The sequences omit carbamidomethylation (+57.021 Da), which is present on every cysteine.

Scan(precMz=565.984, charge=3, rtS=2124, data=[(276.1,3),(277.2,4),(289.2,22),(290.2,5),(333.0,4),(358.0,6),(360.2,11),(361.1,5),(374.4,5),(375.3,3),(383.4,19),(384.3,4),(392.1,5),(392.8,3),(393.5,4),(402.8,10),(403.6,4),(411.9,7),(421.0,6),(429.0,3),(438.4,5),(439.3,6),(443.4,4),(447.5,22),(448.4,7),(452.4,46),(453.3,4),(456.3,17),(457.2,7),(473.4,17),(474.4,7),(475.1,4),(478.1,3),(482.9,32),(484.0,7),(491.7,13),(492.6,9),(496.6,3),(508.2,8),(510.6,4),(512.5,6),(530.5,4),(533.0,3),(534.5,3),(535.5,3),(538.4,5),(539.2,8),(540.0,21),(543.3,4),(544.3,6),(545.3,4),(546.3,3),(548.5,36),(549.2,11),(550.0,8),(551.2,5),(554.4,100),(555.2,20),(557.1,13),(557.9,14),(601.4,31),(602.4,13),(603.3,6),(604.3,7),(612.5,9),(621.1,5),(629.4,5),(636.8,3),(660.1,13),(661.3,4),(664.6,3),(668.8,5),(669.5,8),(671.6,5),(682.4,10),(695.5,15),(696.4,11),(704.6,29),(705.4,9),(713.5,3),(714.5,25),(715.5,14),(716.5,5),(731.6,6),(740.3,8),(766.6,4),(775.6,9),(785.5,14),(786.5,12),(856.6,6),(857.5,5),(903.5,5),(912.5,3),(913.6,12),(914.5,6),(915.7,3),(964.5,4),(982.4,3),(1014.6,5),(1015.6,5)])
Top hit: EGRNPQTGAALQIAAAK
Est. probability: 75%
Competing matches: EGRNPQTGAAIQIAAAK (prob. 20%)
Neutral mass: 1694.930 Da
Explained peaks, assuming the first:
- 289.2: y3
- 360.2: y4
- 439.3: b4-H2O
- 447.5: b9-H2O^2
- 456.3: b9^2 or y5-NH3
- 473.4: y5
- 474.4: y5 13C
- 482.9: b10-H2O^2
- 491.7: b10^2
- 548.5: b11^2
- 554.4: b5
- 555.2: b5 13C
- 601.4: y6
- 602.4: y6 13C
- 612.5: b12^2
- 660.1: b13-H2O^2
- 682.4: b6
- 695.5: b14-H2O^2
- 704.6: b14^2
- 714.5: y7
- 715.5: y7 13C
- 775.6: b16^2
- 785.5: y8
- 856.6: y9
- 913.6: y10
- 914.5: y10 13C
- 982.4: b10
- 1014.6: y11

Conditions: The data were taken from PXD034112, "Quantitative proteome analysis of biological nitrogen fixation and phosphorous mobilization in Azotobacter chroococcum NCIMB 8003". Recorded for this sample: organism: Azotobacter chroococcum; strain: NCIMB 8003; material: cells. Protease used: trypsin. Spectra were recorded on Orbitrap Fusion using CID fragmentation. Fragment m/z values are accurate only to about 0.5.